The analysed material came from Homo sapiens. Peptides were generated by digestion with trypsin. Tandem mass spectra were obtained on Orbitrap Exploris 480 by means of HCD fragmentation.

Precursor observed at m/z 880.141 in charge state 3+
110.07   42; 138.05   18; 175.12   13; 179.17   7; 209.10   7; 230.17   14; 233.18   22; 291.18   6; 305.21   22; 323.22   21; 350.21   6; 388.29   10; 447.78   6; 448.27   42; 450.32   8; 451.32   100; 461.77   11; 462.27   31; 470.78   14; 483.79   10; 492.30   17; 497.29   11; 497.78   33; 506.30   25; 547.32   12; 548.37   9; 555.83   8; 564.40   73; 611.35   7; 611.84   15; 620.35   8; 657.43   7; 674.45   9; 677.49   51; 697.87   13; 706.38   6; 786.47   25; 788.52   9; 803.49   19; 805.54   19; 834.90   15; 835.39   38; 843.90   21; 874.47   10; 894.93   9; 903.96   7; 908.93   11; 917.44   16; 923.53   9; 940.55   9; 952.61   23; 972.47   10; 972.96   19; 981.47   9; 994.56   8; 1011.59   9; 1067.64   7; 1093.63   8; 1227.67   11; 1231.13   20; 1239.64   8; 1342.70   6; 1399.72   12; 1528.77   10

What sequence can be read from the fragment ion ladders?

From precursor m/z 880.141 and charge 3+, the neutral mass comes to 2637.401 Da.

y ladder, read from the C-terminal end, beginning with water plus a proton (19.018):
y1 451.32: +432.30 = K(+304.21)
y2 564.40: +113.08 = L/I
y3 677.49: +113.09 = L/I
y4 805.54: +128.05 = Q
y5 952.61: +147.07 = F
y6 1067.64: +115.03 = D
y7 1227.67: +160.03 = C(+57.02)
y8 1342.70: +115.03 = D
y9 1399.72: +57.02 = G
y10 1528.77: +129.05 = E
Taking the last y ion from MH+ leaves 1109.64 = an open gap

For the b series, read from the N-terminus and start from a proton (1.007):
b? 674.45: +673.44 = an open gap
b? 803.49: +129.04 = E
b? 940.55: +137.06 = H
b? 1011.59: +71.04 = A

b 1011.59 plus y 1528.77 differs from the neutral mass plus two protons by 99.06 = V

The steps fix [gap 673.44]EHAVEGDC(cam)DFQLLK(tmtpro), where a mass stands for residues that they leave open. Mass does not tell L from I, so L stands for either.

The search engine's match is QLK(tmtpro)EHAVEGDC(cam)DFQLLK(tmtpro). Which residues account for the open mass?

673.44 = QLK(tmtpro) (calculated 673.445)
The peptide's calculated mass is 2637.408 Da.

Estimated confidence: 99%
Fragment assignments: imm(H) 110.07 | internal HA 209.10 | cleaved tag 305.21 | y1 451.32 | b5-H2O^2 461.77 | b5-NH3^2 462.27 | b5^2 470.78 | b6-H2O^2 497.29 | b6-NH3^2 497.78 | b6^2 506.30 | b7-NH3^2 547.32 | b7^2 555.83 | y2 564.40 | b8-H2O^2 611.35 | b8-NH3^2 611.84 | b8^2 620.35 | b3-NH3 657.43 | b3 674.45 | y3 677.49 | b10-NH3^2 697.87 | b10^2 706.38 | b4-NH3 786.47 | y4-NH3 788.52 | b4 803.49 | y4 805.54 | b12-H2O^2 834.90 | b12-NH3^2 835.39 | b12^2 843.90 | prec-NH3^3 874.47 | b13-NH3^2 908.93 | b13^2 917.44 | b5-NH3 923.53 | b5 940.55 | y5 952.61 | b14-H2O^2 972.47 | b14-NH3^2 972.96 | b14^2 981.47 | b6-NH3 994.56 | b6 1011.59 | y6 1067.64 | b7-NH3 1093.63 | y7 1227.67 | y8 1342.70 | y9 1399.72 | y10 1528.77